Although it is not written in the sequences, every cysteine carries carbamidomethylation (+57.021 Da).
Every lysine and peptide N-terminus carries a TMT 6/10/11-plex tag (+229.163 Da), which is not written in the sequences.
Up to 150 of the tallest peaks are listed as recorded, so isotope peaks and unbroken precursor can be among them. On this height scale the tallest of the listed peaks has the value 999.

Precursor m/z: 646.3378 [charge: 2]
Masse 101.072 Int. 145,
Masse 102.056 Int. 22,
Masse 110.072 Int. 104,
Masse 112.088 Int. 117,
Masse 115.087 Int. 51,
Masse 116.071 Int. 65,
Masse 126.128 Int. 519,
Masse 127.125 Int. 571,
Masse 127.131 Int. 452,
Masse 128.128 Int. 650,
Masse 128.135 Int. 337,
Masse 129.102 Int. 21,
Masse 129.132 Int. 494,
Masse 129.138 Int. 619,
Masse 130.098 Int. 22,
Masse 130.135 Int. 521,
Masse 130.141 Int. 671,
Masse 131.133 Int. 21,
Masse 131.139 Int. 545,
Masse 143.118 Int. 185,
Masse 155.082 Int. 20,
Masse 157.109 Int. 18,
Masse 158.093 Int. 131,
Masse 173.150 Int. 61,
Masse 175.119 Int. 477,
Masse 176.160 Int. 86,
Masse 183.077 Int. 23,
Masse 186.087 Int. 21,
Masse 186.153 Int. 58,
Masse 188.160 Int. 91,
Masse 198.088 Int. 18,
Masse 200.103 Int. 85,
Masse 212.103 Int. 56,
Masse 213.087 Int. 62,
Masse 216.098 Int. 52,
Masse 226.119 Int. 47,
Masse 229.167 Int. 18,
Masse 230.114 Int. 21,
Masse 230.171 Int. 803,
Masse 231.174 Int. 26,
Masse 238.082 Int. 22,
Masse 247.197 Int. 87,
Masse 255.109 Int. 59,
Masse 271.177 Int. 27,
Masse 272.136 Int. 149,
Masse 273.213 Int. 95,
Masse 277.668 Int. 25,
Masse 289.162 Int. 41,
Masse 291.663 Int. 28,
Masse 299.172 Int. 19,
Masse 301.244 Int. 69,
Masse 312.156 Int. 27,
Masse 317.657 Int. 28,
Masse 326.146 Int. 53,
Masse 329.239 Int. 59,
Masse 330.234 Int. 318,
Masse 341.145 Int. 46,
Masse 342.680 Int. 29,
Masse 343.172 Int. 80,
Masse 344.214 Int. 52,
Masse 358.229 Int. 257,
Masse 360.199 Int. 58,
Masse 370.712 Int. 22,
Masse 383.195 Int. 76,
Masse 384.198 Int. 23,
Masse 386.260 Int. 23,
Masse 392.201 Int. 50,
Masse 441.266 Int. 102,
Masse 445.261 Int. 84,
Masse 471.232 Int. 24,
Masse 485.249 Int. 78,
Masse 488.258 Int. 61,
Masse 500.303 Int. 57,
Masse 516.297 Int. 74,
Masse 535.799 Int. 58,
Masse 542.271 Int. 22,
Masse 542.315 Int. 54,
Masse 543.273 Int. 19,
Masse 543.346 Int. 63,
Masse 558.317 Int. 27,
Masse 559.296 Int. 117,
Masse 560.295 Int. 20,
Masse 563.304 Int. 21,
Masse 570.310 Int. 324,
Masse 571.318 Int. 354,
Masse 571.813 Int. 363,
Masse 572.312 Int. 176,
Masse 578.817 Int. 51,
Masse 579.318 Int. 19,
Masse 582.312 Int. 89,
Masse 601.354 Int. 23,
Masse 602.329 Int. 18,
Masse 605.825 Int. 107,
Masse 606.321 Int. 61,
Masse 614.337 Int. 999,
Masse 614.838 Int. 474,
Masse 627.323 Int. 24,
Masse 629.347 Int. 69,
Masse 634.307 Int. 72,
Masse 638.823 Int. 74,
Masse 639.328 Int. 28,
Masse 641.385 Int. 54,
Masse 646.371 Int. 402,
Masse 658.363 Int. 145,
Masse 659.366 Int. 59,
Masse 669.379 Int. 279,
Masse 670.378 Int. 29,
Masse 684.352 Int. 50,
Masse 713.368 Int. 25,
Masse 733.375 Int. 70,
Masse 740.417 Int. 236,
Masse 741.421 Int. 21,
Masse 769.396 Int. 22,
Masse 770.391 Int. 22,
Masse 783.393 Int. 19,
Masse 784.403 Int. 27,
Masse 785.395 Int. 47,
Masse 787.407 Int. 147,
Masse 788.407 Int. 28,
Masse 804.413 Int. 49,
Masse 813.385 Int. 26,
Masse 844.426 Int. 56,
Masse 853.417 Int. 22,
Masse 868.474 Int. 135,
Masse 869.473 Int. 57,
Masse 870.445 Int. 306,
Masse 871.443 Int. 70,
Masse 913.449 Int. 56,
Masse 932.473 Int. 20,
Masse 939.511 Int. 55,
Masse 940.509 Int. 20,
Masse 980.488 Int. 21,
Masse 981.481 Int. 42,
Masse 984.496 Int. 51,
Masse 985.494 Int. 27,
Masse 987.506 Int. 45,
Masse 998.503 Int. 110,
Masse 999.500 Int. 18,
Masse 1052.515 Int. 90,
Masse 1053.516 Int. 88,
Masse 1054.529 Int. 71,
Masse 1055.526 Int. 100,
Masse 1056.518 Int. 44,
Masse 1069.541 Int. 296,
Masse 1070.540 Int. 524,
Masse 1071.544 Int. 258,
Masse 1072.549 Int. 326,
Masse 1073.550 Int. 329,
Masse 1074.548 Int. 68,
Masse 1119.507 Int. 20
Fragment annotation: 175.119 is y1 +R, 289.162 is y2 +N, 360.199 is y3 +A, 488.258 is y4 +Q, 559.296 is y5 +A, 658.363 is y6 +V, 787.407 is y7 +E, 358.229 is b1 +Q, 634.307 is b3 +M(ox)E, 733.375 is b4 +V, 804.413 is b5 +A, 932.473 is b6 +Q, 157.109 is y1-H2O, 158.093 is y1-NH3, 272.136 is y2-NH3, 343.172 is y3-NH3, 471.232 is y4-NH3, 542.271 is y5-NH3, 769.396 is y7-H2O, 870.445 is y8-CH4SO, 441.266 is b2-CH4SO, 570.310 is b3-CH4SO, 669.379 is b4-CH4SO, 740.417 is b5-CH4SO, 868.474 is b6-CH4SO, 939.511 is b7-CH4SO, 330.234 is a1, 614.337 is precursor-CH4SO²⁺, 101.072 is Imm-Q, 102.056 is Imm-E, 112.088 is Imm-R-NH3, 230.171 is cleaved tag, 126.128 is reporter, 127.125 is reporter, 127.131 is reporter, 128.128 is reporter, 128.135 is reporter, 129.132 is reporter, 129.138 is reporter, 130.135 is reporter, 130.141 is reporter, 131.133 is reporter, 131.139 is reporter, 231.174 is cleaved tag isotope, 560.295 is y5 isotope, 614.838 is precursor-CH4SO²⁺ isotope, 659.366 is y6 isotope, 670.378 is b4-CH4SO isotope, 741.421 is b5-CH4SO isotope, 788.407 is y7 isotope, 869.473 is b6-CH4SO isotope, 871.443 is y8-CH4SO isotope, 940.509 is b7-CH4SO isotope
Candidate sequences:
#1 QM(ox)EVAQANR, 99%
Modified residues: oxidation on M2 | Theoretical neutral mass: 1290.6553 Da | Precursor error: +4.4 ppm | Cleavages seen: 8 of 8 | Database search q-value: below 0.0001 | Organism: Mus musculus | Measured neutral mass: 1290.661 Da | Order taken from the database: none

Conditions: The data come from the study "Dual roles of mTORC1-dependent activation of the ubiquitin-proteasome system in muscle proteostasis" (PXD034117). Sample species: Mus musculus. Sample conditions: material: skeletal muscle. Proteins were proteolysed with trypsin. Instrument = Q Exactive HF.